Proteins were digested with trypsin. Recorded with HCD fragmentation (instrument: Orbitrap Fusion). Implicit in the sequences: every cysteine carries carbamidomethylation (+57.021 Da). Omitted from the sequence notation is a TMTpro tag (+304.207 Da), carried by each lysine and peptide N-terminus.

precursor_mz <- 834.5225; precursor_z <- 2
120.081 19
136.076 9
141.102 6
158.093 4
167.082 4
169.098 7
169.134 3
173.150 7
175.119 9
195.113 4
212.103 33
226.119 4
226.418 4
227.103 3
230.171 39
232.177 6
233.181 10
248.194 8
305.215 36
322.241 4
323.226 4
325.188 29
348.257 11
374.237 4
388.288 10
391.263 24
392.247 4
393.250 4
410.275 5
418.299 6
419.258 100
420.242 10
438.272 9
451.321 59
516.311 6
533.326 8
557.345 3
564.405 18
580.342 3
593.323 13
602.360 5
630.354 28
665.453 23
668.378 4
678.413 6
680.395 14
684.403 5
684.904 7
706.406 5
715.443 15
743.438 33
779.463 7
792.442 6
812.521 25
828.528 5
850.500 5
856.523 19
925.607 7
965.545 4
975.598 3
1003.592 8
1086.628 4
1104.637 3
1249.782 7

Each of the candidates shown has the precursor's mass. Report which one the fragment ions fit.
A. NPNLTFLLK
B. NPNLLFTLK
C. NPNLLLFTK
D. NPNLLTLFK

B
The matched b and y ions number 9 for A, 13 for B, 9 for C and 9 for D.

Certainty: 99%
Peaks accounted for: 120.081: imm. F, 212.103: PN internal, 305.215: intact tag, 325.188: PNL internal, 391.263: a1, 419.258: b1, 438.272: PNLL internal, 451.321: y1, 516.311: b2, 564.405: y2, 602.360: a3, 630.354: b3, 665.453: y3, 715.443: a4, 743.438: b4, 812.521: y4, 828.528: a5, 856.523: b5, 925.607: y5, 975.598: a6, 1003.592: b6, 1086.628: b7-18, 1104.637: b7, 1249.782: y8